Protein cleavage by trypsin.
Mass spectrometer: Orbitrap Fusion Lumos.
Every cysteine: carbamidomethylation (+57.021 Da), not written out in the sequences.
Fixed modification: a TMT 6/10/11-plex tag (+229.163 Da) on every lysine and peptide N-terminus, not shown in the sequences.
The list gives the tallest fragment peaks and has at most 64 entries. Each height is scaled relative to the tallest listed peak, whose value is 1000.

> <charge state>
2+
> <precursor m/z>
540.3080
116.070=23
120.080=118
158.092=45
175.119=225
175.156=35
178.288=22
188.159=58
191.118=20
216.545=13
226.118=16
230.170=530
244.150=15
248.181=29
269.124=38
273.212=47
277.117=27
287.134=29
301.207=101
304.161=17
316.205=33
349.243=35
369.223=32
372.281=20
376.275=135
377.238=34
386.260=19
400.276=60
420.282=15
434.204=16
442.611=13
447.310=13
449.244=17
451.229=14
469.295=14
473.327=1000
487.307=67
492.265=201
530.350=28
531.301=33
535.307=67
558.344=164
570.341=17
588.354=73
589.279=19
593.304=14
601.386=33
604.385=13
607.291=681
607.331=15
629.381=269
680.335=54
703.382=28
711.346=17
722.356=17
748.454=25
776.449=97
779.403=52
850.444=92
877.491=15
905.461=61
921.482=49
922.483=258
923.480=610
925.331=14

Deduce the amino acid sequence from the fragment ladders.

In neutral form, the 2+ precursor at m/z 540.3080 has a mass of 1078.601 Da.

y series (read from the C-terminus; start 19.018, water plus a proton):
y1 175.119: +156.101 = R
y2 304.161: +129.042 = E
y3 451.229: +147.068 = F
y5 593.304: +142.075 = maybe A + A
y6 680.335: +87.031 = S
y7 779.403: +99.068 = V
How far from the last y ion to MH+? 300.21 = A with the terminal +229.16

We read the b series from the N-terminus, starting from a proton (1.007):
b1 301.207: +300.200 = A with the terminal +229.16
b2 400.276: +99.069 = V
b3 487.307: +87.031 = S
b4 558.344: +71.037 = A
b5 629.381: +71.037 = A
b6 776.449: +147.068 = F
Remainder from the last b ion to MH+ minus water: 285.15 = possibly E + R, or V + W

With a calculated mass of 1078.597 Da, AVSAAFER is the matched peptide.

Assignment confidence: 0.99
Fragment annotation: 120.080 (imm. F), 158.092 (y1-17), 175.119 (y1), 230.170 (whole tag), 273.212 (a1), 287.134 (y2-17), 301.207 (b1), 304.161 (y2), 372.281 (a2), 400.276 (b2), 434.204 (y3-17), 451.229 (y3), 469.295 (b3-18), 487.307 (b3), 530.350 (a4), 531.301 (p-18^2), 558.344 (b4), 593.304 (y5), 601.386 (a5), 629.381 (b5), 680.335 (y6), 748.454 (a6), 776.449 (b6), 779.403 (y7)